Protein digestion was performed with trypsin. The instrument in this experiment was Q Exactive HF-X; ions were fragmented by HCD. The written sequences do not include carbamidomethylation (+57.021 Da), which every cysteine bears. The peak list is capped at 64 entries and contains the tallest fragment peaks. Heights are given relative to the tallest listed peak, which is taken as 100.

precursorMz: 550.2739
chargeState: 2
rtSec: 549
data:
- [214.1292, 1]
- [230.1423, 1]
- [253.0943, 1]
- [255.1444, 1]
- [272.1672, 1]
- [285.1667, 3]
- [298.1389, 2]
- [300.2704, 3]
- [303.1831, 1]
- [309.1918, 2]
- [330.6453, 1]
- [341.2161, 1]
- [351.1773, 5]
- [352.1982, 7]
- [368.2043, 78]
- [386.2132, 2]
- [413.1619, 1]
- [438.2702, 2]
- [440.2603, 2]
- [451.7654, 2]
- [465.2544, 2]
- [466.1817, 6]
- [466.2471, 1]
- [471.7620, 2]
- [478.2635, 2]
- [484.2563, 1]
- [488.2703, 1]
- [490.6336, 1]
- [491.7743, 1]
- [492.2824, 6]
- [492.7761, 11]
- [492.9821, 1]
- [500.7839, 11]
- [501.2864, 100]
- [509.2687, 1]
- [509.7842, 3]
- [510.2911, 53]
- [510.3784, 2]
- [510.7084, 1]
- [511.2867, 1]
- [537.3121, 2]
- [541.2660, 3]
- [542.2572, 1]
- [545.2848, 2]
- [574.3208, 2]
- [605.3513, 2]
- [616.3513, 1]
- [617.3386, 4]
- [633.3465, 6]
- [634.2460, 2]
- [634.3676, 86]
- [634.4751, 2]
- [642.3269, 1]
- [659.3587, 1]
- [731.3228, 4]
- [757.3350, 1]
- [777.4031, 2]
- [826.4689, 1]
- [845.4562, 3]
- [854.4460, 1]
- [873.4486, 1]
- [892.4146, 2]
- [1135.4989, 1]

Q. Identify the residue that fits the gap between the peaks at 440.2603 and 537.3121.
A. The spacing comes out at 97.0518. That corresponds to proline (P), residue mass 97.0528.

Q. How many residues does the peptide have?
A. 10 residues long.

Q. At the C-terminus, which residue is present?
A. R (arginine).

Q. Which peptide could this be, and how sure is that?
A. {"RGAT(+79.97)PPAPPR": "99%"}

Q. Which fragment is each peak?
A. 272.1672 -> y2, 440.2603 -> y4, 537.3121 -> y5, 634.3676 -> y6, 214.1292 -> b2, 285.1667 -> b3, 466.1817 -> b4, 330.6453 -> b6++, 731.3228 -> b7, 255.1444 -> y2-NH3, 352.1982 -> y3-NH3, 617.3386 -> y6-NH3, 845.4562 -> y9-H3PO4, 368.2043 -> b4-H3PO4, 465.2544 -> b5-H3PO4, 633.3465 -> b7-H3PO4, 501.2864 -> prec-H3PO4++, 541.2660 -> prec-H2O++

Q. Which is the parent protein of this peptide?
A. Sterile alpha motif domain-containing protein 1 (SAMD1, Q6SPF0), residues 104 to 113.